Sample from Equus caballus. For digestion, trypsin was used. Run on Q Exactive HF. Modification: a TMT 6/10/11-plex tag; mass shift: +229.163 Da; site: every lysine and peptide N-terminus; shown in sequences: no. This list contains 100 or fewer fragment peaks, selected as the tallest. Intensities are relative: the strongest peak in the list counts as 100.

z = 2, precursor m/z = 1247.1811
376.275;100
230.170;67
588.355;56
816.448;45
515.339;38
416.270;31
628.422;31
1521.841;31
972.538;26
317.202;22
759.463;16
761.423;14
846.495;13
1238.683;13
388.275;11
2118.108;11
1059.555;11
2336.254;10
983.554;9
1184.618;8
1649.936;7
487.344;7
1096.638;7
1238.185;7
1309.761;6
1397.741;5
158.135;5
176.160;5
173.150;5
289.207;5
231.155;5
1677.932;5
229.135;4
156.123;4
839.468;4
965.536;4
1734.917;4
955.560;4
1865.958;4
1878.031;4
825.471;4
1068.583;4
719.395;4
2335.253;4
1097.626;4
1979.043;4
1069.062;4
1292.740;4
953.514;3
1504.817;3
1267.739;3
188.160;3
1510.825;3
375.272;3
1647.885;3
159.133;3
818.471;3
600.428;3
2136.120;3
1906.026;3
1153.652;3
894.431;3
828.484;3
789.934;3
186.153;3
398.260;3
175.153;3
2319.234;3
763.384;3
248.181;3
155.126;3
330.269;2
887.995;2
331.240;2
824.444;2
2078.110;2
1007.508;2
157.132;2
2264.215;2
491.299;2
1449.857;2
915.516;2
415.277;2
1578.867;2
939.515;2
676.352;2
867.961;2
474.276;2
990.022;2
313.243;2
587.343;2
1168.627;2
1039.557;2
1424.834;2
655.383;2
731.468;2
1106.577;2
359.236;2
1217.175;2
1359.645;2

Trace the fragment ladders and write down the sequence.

The precursor at m/z 1247.1811 with charge 2+ has a neutral mass of 2492.348 Da.

y ions, from the C-terminus, starting at water plus a proton (19.018):
y1 376.275: +357.257 = K(+229.16)
y2 491.299: +115.024 = D
y3 588.355: +97.056 = P
y4 719.395: +131.040 = M
y5 816.448: +97.053 = P
y6 915.516: +99.068 = V
y7 972.538: +57.022 = G
y9 1184.618: +212.080 = perhaps D + P (order unknown)
y11 1397.741: +213.123 = perhaps G + R, or N + V (order unknown)
y12 1510.825: +113.084 = L/I
y13 1647.885: +137.060 = H
y14 1734.917: +87.032 = S
y15 1865.958: +131.041 = M
y16 1979.043: +113.085 = L/I
y17 2078.110: +99.067 = V
The last y ion falls 415.24 short of MH+, which corresponds to perhaps W, or A + D, or E + G, or S + V, after taking off the terminal +229.16 (order unknown)

b series (read from the N-terminus; start 1.007, a proton):
b1 317.202: +316.195 = S with the terminal +229.16
b2 416.270: +99.068 = V
b3 515.339: +99.069 = V
b4 628.422: +113.083 = L/I
b5 759.463: +131.041 = M
b6 846.495: +87.032 = S
b7 983.554: +137.059 = H
b8 1096.638: +113.084 = L/I
b9 1153.652: +57.014 = G
b10 1309.761: +156.109 = R
b12 1521.841: +212.080 = perhaps D + P (order unknown)
b13 1578.867: +57.026 = G
b14 1677.932: +99.065 = V
b16 1906.026: +228.094 = perhaps D + L/I, or E + V, or M + P, or N + N (order unknown)
b18 2118.108: +212.082 = perhaps D + P (order unknown)
MH+ minus water minus the last b ion: 357.24 = K(+229.16)

From these steps alone: SVVLMSHLGR[212.080]GVPMPDK. L = Leu or Ile.

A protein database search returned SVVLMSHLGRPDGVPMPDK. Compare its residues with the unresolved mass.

Gap 212.080 -> PD (212.080)
Total: 2492.365 Da calculated, 2492.348 Da from the precursor.

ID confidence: very strong
Marked peaks:
intact tag 230.170
a1 289.207
b1 317.202
y1 376.275
a2 388.275
b2-H2O 398.260
b2 416.270
y2-NH3 474.276
a3 487.344
y2 491.299
b3 515.339
y3 588.355
a4 600.428
b4 628.422
b10²⁺ 655.383
y4 719.395
a5 731.468
b5 759.463
b12²⁺ 761.423
b13²⁺ 789.934
y5 816.448
y13²⁺ 824.444
b6-H2O 828.484
b14²⁺ 839.468
b6 846.495
y14²⁺ 867.961
b15²⁺ 887.995
y6 915.516
b16²⁺ 953.514
a7 955.560
b7-H2O 965.536
y7 972.538
b7 983.554
y16²⁺ 990.022
y17²⁺ 1039.557
b18²⁺ 1059.555
b8 1096.638
b8 13C 1097.626
b9 1153.652
y9 1184.618
precursor-H2O²⁺ 1238.185
precursor-NH3²⁺ 1238.683
b10-NH3 1292.740
b10 1309.761
y11 1397.741
b12-NH3 1504.817
y12 1510.825
b12 1521.841
b13 1578.867
y13 1647.885
a14 1649.936
b14 1677.932
y14 1734.917
y15 1865.958
a16 1878.031
b16 1906.026
y16 1979.043
y17 2078.110
b18 2118.108